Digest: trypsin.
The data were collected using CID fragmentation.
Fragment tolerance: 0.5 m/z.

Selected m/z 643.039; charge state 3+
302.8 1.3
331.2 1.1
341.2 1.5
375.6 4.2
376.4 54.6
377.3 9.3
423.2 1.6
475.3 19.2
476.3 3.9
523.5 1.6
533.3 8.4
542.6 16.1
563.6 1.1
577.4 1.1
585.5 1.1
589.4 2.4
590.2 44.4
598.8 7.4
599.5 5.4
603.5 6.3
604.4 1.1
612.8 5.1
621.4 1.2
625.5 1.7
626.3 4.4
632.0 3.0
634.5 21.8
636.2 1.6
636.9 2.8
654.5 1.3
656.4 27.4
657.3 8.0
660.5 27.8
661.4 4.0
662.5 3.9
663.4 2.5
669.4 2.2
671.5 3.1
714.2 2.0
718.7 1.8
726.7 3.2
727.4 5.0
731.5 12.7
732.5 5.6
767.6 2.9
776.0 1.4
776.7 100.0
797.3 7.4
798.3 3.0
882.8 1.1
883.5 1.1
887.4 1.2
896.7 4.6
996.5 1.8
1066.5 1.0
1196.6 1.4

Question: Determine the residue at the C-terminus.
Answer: It is lysine (K).

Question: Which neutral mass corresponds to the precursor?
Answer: Computed: 1926.095 Da. Method: (m/z − 1.00728) × 3.

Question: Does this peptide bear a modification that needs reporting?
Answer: Yes, this peptide carries a TMT 6/10/11-plex tag on the N-terminus and a TMT 6/10/11-plex tag on K14.

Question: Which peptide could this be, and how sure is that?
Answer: [TMT6plex]-QNALPENSLAGQVK[TMT6plex] (prob. 99%)

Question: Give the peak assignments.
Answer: y1 = 376.4, y1 iso1 = 377.3, y2 = 475.3, y2 iso1 = 476.3, b8-H2O 2+ = 533.3, b8 2+ = 542.6, b9-H2O 2+ = 590.2, b9 2+ = 598.8, y3 = 603.5, y3 iso1 = 604.4, b10 2+ = 634.5, b4 = 656.4, b4 iso1 = 657.3, y4 = 660.5, y4 iso1 = 661.4, y5 = 731.5, y5 iso1 = 732.5, b13-H2O 2+ = 767.6, b13 2+ = 776.7

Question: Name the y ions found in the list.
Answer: y1, y2, y3, y4 and y5.